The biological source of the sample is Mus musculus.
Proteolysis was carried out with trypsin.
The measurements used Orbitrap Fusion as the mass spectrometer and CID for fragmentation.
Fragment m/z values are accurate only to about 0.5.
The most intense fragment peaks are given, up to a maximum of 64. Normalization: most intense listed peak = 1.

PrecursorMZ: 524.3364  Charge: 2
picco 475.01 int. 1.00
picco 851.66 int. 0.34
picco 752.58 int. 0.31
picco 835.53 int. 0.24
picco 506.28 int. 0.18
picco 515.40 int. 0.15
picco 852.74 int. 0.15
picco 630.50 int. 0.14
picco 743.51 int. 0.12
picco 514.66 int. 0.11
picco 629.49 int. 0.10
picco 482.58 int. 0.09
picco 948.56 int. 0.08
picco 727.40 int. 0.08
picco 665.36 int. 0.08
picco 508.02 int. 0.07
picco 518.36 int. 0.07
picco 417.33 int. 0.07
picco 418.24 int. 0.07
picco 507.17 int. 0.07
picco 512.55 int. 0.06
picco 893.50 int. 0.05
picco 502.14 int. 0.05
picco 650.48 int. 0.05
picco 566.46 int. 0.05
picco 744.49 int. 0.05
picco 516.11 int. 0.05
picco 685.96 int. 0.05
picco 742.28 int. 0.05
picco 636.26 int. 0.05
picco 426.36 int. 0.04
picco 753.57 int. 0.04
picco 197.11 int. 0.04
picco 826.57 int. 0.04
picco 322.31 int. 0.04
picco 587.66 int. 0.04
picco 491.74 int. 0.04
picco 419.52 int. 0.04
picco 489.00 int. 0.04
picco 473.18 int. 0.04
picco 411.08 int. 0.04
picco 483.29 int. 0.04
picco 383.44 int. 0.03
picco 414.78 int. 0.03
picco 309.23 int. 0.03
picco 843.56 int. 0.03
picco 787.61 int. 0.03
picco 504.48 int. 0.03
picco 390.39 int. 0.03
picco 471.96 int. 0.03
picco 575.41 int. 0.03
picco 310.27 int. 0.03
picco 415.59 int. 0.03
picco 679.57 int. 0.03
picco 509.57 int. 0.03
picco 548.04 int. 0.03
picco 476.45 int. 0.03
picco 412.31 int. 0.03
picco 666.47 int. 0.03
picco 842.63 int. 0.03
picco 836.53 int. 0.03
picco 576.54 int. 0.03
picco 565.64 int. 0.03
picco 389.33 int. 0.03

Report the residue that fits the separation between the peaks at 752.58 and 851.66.
For a gap of 99.08, the match is valine (V), with residue mass 99.07.

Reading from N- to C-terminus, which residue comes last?
K, that is, lysine.

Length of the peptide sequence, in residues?
Length: 10 residues.

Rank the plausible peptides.
#1 VPVSVNLLAK(+8.01)	high

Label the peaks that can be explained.
  197.11 b2
  322.31 y3-NH3
  383.44 b4
  475.01 y9²⁺
  482.58 b5
  515.40 precursor-H2O²⁺
  566.46 y5
  665.36 y6
  666.47 y6 M+1
  752.58 y7
  753.57 y7 M+1
  851.66 y8
  852.74 y8 M+1
  893.50 b9
  948.56 y9

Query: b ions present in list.
b2, b4, b5 and b9.

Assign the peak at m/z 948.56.
m/z 948.56 represents y9, namely the last 9 residues (PVSVNLLAK), charge 1+.

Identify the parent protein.
Ribosomal L1 domain-containing protein 1 (Rsl1d1, Q8BVY0), residues 178 to 187.

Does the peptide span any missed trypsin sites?
No.